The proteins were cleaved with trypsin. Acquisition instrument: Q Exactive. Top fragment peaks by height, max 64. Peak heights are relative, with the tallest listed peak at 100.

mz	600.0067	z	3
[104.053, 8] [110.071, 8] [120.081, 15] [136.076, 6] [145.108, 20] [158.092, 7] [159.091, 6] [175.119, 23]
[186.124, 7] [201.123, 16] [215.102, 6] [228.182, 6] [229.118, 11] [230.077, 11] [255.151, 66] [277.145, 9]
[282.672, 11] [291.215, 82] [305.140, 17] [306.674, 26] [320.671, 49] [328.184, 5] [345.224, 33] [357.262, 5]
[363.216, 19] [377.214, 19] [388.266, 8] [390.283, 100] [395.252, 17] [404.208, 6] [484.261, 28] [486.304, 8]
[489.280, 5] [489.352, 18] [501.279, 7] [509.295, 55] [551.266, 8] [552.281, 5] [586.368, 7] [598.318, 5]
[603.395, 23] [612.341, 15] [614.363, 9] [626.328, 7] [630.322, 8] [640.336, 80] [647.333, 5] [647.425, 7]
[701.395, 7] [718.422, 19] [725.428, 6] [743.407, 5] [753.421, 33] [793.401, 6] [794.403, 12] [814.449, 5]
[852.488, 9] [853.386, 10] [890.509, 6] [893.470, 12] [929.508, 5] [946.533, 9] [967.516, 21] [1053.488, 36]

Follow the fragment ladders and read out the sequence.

With a charge of 3+, the precursor at m/z 600.0067 amounts to 1796.998 Da as a neutral molecule.

Beginning at water plus a proton (19.018), read the y ions from the C-terminus:
y1 291.215: +272.197 = K(+144.10)
y2 390.283: +99.068 = V
y3 489.352: +99.069 = V
y4 603.395: +114.043 = N
y5 718.422: +115.027 = D
y7 946.533: +228.111 = a gap that could be D + L/I, or E + V, or M + P
Gap between the last y ion and the whole peptide (MH+): 851.47 = a gap, left open

Beginning at a proton (1.007), read the b ions from the N-terminus:
b2 395.252: +394.245 = a gap that could be H + L/I, after taking off the terminal +144.10
b3 509.295: +114.043 = N
b4 640.336: +131.041 = M
b5 753.421: +113.085 = L/I
b6 852.488: +99.067 = V
b7 967.516: +115.028 = D

Given the precursor mass, the b ion at 967.516 and the y ion at 718.422 break bonds that are 113.07 apart: L/I

Combined: [394.245]NMLVDLDNVVK(+144.10). These steps give only the mass of each gap. Read L as L or I.

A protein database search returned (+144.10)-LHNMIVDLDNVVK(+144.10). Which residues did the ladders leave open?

Gap 394.245 -> (+144.10)-LH (394.245)
Its calculated mass is 1797.006 Da, and the precursor gives 1796.998.

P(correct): 99%
Matched peaks: 291.215 y1, 390.283 y2, 489.352 y3, 603.395 y4, 718.422 y5, 946.533 y7, 395.252 b2, 509.295 b3, 255.151 b3++, 640.336 b4, 320.671 b4++, 753.421 b5, 377.214 b5++, 852.488 b6, 967.516 b7, 484.261 b7++, 598.318 b9++, 586.368 y4-NH3, 701.395 y5-NH3, 929.508 y7-NH3, 612.341 a4, 725.428 a5, 201.123 internal DL-CO, 215.102 internal VD, 229.118 internal DL, 230.077 internal DN, 328.184 internal IVD, 104.053 imm M, 110.071 imm H, 145.108 cleaved tag